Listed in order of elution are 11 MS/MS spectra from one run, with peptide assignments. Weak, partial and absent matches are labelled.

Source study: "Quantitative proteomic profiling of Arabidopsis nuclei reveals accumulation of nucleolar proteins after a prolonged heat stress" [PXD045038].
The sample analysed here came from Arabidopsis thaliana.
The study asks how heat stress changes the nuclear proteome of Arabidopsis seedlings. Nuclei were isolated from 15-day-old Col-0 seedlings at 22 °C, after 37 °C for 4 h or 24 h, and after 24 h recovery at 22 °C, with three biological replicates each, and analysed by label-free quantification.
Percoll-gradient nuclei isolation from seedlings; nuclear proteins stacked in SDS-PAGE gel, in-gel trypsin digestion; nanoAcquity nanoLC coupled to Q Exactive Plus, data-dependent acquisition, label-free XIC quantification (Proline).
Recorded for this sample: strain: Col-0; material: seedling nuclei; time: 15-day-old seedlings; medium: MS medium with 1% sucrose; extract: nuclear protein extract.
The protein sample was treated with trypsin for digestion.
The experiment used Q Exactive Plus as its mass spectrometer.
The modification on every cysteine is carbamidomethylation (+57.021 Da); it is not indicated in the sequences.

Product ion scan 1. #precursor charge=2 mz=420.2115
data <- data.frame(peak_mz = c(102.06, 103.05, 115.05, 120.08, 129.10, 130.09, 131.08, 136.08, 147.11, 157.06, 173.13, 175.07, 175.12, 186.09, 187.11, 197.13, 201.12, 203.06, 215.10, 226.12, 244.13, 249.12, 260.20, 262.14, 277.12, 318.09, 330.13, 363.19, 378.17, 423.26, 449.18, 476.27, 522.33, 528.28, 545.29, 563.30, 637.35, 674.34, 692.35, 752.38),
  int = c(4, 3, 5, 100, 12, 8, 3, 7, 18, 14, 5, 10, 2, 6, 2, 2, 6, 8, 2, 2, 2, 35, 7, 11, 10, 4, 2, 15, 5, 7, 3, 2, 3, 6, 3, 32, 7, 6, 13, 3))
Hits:
1. FESLTDK | fairly confident
Mods: none
Formula: C37H58N8O14
Explained peaks: 120.08 -> imm F | 249.12 -> a2 | 563.30 -> y5 | 147.11 -> y1 | 363.19 -> y3 | 692.35 -> y6 | 129.10 -> y1-H2O | 262.14 -> y2 | 277.12 -> b2 | 130.09 -> y1-NH3 | 201.12 -> internal SL | 674.34 -> y6-H2O | 173.13 -> internal SL-CO | 102.06 -> imm E | 545.29 -> y5-H2O | 476.27 -> y4 | 244.13 -> y2-H2O

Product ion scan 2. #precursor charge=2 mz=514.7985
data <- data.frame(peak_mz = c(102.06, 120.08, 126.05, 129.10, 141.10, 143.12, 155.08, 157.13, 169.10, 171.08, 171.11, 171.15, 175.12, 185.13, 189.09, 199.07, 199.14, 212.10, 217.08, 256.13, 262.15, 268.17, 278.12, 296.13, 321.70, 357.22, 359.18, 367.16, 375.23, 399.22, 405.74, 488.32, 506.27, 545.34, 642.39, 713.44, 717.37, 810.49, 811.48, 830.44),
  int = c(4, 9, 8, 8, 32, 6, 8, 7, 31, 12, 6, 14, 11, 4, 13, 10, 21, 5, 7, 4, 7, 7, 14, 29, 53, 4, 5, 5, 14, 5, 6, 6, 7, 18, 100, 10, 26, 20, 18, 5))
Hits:
1. VVIPNPSFR | leaning
Explained peaks: 717.37 -> y6 | 199.14 -> b2 | 171.15 -> a2 | 175.12 -> y1 | 120.08 -> imm F | 506.27 -> y4 | 830.44 -> y7 | 359.18 -> y6^2

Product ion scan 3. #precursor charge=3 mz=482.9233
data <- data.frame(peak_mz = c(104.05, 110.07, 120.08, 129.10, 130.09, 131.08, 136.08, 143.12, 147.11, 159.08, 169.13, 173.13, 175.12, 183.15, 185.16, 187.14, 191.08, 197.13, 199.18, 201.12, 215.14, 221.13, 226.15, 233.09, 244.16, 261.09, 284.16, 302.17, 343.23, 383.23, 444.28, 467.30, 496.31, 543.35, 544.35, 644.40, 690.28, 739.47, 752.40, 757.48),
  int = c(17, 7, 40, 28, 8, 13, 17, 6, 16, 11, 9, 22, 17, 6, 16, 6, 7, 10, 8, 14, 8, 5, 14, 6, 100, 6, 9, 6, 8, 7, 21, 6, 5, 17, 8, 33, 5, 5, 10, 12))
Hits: unknown

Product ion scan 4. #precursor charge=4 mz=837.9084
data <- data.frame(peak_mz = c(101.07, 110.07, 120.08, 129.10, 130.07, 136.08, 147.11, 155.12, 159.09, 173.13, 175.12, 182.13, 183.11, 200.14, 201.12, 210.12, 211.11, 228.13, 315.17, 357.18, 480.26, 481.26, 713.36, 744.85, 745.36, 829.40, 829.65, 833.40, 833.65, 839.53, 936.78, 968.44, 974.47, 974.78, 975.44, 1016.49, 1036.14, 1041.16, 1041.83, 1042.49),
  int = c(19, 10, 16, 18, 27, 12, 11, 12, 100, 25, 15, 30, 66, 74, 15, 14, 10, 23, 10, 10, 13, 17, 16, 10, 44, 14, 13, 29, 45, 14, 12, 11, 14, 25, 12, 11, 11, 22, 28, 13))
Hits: unidentified

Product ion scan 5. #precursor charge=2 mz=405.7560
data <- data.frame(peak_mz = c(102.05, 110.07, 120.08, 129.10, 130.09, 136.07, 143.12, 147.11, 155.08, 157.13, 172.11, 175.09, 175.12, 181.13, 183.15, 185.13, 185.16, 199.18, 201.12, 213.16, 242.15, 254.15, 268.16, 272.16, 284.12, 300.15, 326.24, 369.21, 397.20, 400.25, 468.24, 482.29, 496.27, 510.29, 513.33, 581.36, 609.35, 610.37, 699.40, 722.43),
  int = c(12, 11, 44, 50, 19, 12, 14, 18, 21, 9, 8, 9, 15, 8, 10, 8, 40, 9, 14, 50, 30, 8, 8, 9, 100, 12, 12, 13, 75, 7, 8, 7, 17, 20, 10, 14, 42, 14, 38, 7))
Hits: not identified

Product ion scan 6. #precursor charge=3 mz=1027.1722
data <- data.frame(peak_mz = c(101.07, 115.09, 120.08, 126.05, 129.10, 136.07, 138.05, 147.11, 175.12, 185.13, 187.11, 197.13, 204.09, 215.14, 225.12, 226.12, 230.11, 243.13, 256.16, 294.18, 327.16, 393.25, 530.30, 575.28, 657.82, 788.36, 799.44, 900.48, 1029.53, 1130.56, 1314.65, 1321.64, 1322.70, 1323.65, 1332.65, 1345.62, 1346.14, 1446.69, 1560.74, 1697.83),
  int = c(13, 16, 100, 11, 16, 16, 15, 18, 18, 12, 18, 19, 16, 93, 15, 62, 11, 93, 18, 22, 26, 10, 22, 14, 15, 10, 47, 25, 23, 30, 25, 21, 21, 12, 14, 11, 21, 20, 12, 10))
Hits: unidentified

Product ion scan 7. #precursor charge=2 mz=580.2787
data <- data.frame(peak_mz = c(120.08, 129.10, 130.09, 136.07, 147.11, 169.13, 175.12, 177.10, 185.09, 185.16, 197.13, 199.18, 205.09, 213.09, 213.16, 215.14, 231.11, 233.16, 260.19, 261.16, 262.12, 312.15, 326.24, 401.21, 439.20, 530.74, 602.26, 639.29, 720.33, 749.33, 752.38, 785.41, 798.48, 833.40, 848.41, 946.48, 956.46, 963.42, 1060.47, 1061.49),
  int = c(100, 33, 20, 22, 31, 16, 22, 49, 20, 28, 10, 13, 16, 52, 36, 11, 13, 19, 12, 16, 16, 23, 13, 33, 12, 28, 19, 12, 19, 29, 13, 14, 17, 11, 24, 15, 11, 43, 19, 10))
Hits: unknown

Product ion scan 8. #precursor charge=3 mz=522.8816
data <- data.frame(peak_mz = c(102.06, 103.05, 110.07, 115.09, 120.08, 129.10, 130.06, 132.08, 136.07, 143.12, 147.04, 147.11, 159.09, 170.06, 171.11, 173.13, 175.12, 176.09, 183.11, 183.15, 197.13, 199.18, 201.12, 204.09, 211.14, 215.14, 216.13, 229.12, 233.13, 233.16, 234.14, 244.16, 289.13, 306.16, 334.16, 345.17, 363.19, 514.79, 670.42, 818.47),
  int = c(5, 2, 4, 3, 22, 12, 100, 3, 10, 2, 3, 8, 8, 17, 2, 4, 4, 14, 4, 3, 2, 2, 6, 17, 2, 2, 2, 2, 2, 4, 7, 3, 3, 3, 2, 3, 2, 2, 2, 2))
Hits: no confident match

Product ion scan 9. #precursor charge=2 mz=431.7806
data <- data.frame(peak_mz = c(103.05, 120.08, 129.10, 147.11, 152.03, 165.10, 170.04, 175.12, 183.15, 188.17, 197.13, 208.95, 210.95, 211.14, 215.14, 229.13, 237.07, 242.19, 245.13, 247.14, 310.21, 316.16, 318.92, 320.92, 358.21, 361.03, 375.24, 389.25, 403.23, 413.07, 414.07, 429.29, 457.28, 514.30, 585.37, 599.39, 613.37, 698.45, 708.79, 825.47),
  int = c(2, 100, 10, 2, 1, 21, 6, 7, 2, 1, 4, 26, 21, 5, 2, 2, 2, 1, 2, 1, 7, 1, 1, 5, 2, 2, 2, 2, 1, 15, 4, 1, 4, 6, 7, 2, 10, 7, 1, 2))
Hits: none found

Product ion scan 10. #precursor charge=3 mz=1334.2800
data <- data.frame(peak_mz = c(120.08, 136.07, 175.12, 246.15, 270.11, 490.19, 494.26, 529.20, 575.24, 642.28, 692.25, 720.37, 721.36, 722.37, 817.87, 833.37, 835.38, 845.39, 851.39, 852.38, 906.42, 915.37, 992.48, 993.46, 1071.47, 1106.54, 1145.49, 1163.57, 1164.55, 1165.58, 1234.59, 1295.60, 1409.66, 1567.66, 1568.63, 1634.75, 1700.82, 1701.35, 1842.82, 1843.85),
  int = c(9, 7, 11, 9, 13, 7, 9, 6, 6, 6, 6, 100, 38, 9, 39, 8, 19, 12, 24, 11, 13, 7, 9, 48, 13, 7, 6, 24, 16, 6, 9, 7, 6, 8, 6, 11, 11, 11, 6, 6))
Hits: not identified

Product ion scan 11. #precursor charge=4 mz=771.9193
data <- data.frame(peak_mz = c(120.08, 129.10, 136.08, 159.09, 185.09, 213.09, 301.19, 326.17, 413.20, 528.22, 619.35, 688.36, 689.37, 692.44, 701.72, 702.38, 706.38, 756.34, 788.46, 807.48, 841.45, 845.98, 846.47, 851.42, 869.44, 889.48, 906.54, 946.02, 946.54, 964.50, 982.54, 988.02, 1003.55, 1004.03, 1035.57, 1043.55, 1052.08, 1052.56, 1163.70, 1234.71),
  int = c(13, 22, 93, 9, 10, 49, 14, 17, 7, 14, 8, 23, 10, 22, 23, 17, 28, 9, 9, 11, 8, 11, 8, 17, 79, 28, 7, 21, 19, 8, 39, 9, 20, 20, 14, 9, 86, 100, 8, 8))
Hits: no reliable match